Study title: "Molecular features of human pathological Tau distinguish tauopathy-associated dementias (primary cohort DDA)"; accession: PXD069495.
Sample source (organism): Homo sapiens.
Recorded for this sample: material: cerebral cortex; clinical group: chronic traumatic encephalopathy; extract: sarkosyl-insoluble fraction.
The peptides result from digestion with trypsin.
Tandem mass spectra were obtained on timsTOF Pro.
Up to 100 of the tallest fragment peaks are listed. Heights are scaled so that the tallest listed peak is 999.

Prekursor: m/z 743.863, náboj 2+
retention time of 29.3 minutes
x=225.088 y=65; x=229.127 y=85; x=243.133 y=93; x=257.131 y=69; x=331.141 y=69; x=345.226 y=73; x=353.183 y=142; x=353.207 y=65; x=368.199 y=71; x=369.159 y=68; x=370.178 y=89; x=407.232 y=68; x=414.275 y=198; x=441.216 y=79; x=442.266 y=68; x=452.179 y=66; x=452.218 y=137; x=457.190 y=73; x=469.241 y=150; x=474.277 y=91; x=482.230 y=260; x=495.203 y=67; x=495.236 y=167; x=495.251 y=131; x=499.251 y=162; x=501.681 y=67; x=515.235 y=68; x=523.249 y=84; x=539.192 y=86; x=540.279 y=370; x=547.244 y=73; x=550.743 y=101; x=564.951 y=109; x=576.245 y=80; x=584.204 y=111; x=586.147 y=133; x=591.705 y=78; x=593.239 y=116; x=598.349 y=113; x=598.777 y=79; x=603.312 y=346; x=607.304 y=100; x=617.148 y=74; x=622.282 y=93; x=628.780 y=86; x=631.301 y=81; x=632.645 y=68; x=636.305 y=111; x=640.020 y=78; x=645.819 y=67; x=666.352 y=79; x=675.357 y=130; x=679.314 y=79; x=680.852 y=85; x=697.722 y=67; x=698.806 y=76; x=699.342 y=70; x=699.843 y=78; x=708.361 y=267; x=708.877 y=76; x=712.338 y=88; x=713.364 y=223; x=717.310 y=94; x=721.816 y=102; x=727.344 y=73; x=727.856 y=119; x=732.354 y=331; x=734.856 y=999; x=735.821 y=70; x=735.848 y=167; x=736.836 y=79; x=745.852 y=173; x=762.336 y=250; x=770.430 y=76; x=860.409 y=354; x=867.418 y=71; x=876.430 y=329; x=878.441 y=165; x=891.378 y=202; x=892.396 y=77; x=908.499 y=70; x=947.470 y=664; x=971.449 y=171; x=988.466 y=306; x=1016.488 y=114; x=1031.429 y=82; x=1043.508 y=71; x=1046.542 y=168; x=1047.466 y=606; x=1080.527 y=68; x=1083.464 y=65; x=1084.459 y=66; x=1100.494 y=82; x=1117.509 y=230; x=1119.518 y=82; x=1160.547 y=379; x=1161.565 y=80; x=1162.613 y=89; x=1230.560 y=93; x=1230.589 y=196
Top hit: QQLEQQEEELGR 99%
Modifications: none; Calculated monoisotopic mass: 1485.7059 Da; Backbone bonds with an ion: 7 of 11; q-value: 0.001; Source protein: Kinesin-like protein KIFC2 (KIFC2, Q96AC6); Location: 211-222; Protein's organism: Homo sapiens
Annotated peaks:
* 345.226 = y3
* 603.312 = y5
* 732.354 = y6
* 860.409 = y7
* 988.466 = y8
* 1117.509 = y9
* 1230.589 = y10
* 499.251 = b4
* 971.449 = y8-NH3
* 1100.494 = y9-NH3
* 550.743 = y9-NH3^2+
* 353.183 = b3-NH3
* 482.230 = b4-NH3
* 229.127 = a2
* 734.856 = prec-H2O^2+